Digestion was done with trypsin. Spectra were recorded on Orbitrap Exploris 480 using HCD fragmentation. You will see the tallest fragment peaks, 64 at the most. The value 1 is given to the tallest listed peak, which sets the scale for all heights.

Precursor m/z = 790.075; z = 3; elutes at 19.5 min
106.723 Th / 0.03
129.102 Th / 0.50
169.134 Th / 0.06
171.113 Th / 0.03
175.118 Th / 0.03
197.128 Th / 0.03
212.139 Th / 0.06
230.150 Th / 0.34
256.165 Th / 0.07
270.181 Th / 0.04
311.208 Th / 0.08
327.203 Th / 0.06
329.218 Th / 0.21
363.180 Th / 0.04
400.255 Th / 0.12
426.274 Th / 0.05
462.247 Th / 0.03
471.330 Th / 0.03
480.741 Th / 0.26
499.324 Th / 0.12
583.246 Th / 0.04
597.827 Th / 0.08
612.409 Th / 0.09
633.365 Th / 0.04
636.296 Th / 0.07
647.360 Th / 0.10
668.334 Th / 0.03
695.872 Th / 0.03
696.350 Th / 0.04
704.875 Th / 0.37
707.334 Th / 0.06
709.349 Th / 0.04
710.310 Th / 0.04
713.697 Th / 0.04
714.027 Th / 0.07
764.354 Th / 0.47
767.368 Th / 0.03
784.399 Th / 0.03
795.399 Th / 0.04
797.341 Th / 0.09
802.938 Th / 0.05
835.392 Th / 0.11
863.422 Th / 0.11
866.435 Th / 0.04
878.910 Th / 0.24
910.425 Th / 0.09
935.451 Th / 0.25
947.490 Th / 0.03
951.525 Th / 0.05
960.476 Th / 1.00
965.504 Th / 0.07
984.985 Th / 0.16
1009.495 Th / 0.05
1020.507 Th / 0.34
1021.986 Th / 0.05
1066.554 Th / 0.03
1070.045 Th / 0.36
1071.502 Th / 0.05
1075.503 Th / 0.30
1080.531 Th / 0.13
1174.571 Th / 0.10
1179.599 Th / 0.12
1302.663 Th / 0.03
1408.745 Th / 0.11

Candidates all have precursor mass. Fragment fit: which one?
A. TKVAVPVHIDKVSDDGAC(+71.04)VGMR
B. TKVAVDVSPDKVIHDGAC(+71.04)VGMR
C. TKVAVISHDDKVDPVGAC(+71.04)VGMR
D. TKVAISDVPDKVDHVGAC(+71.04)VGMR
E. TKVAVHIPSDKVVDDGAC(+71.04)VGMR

Which one? C, TKVAVISHDDKVDPVGAC(+71.04)VGMR. The number of matched b and y ions is 15 for A, 15 for B, 31 for C, 14 for D and 15 for E.

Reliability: highly likely, 90%
Ions assigned:
169.134  int. PV-CO
171.113  int. VA
175.118  y1+
197.128  int. PV
212.139  b2-H2O+
230.150  b2+
270.181  int. VAV
311.208  b3-H2O+
329.218  b3+
363.180  y3+
400.255  b4+
462.247  y4+
471.330  a5+
480.741  y9++
499.324  b5+
597.827  b11++
612.409  b6+
636.296  y5+
647.360  b12++
695.872  b13-H2O++
704.875  b13++
707.334  y6+
709.349  y13++
713.697  y20+++
714.027  y20+++ M+1
764.354  y7+
784.399  prec-NH3+++
802.938  b15++
835.392  y15++
863.422  y8+
878.910  y16++
935.451  y17++
951.525  b9+
960.476  y9+
984.985  y18++
1020.507  y19++
1066.554  b10+
1070.045  y20++
1075.503  y10+
1174.571  y11+
1302.663  y12+
1408.745  b13+